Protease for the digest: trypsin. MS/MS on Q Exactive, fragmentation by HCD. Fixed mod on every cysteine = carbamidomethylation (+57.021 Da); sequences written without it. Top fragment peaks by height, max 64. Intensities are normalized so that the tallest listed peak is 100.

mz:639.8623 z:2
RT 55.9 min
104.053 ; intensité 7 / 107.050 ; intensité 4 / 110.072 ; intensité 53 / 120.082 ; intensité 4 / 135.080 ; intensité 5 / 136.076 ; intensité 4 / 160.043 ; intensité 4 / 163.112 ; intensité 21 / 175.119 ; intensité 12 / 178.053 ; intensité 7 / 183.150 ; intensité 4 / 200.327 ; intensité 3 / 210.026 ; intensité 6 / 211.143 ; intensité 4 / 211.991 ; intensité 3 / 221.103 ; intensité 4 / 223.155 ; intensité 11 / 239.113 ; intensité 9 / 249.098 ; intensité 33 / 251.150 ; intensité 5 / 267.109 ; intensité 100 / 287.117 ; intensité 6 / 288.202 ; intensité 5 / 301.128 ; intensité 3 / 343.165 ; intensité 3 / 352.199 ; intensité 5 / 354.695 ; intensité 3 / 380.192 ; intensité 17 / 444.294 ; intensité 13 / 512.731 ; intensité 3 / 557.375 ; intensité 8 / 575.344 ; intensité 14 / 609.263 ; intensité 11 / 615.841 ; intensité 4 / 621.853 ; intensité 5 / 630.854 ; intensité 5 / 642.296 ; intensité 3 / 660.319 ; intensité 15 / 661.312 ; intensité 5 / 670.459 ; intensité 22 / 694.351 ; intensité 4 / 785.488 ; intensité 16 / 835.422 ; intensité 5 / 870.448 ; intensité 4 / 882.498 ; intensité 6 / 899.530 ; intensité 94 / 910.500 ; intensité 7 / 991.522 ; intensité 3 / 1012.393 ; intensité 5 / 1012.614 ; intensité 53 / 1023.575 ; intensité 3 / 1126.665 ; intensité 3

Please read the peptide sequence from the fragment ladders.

The precursor has m/z 639.8623 and charge 2+, which gives a neutral mass of 1277.710 Da.

For the y series, read from the C-terminus and start from water plus a proton (19.018):
y1 175.119: +156.101 = R
y2 288.202: +113.083 = L/I
y ion 444.294: +156.092 = maybe R, or G + V; order not shown
y ion 557.375: +113.081 = L/I
y ion 670.459: +113.084 = L/I
y ion 785.488: +115.029 = D
y ion 899.530: +114.042 = N
y ion 1012.614: +113.084 = L/I
Last y -> MH+ (whole peptide): 266.10 = maybe E + H; order not shown

b ladder, starting at 1.007 for a proton, read from the N-terminus:
b2 267.109: +266.102 = maybe E + H; order not shown
b3 380.192: +113.083 = L/I
b5 609.263: +229.071 = maybe D + N; order not shown
b7 835.422: +226.159 = a gap consistent with L/I + L/I
b ion 991.522: +156.100 = maybe R, or G + V; order not shown
Interval from the last b ion to the full peptide (MH+ less H2O): 269.18 = maybe L/I + R; order not shown

Reading, N- to C-terminus: {266.102}LNDLL{156.100}LR (unresolved stretches are given as masses). L stands for leucine or isoleucine, which have the same mass.

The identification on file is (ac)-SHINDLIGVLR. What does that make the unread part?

The gap of 266.102 is (ac)-SH, calculated 266.102.
The gap of 156.100 is GV, calculated 156.090.
Whole peptide: calculated 1277.709 Da, measured 1277.710.

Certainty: confident
Ion assignments:
y1 175.119
y2 288.202
y4 444.294
y5 557.375
y6 670.459
y7 785.488
y8 899.530
y9 1012.614
y10^2 575.344
b2 267.109
b3 380.192
b5 609.263
b7 835.422
b9 991.522
y8-17 882.498
b2-18 249.098
a2 239.113
a3 352.199
precursor-18^2 630.854
internal HI-28 223.155
internal HI 251.150
imm H 110.072